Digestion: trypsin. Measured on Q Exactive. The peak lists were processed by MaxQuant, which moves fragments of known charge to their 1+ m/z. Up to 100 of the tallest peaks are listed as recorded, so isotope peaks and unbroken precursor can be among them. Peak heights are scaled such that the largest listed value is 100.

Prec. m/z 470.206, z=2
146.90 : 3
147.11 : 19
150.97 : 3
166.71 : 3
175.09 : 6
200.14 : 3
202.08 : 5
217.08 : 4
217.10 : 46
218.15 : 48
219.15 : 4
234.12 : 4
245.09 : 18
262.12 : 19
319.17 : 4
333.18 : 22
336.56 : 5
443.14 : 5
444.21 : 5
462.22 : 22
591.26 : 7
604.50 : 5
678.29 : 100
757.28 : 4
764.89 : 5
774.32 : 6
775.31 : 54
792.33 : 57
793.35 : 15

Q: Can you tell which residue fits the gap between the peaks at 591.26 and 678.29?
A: They sit 87.03 apart, and that matches serine (S) (residue mass 87.03).

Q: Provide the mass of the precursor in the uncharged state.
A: Result 938.397 Da; calc: (m/z − 1.00728) × 2.

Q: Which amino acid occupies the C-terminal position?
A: Lysine (K).

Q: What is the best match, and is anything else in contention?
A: FNSEEDAK
P(correct): 99%

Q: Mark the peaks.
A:
147.11 → y(1)+
218.15 → y(2)+
333.18 → y(3)+
462.22 → y(4)+
591.26 → y(5)+
678.29 → y(6)+
792.33 → y(7)+
262.12 → b(2)+
200.14 → y(2)-H2O+
444.21 → y(4)-H2O+
774.32 → y(7)-H2O+
775.31 → y(7)-NH3+
245.09 → b(2)-NH3+
234.12 → a(2)+
202.08 → NS internal
217.08 → SE internal
219.15 → y(2)+ 13C

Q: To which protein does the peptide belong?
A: Nucleolin (NCL, P19338), residues 617 to 624.

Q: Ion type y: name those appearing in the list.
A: y1, y2, y3, y4, y5, y6 and y7.

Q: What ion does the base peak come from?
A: The m/z 678.29 peak is y(6)+, meaning the last 6 residues (SEEDAK), charge 1+.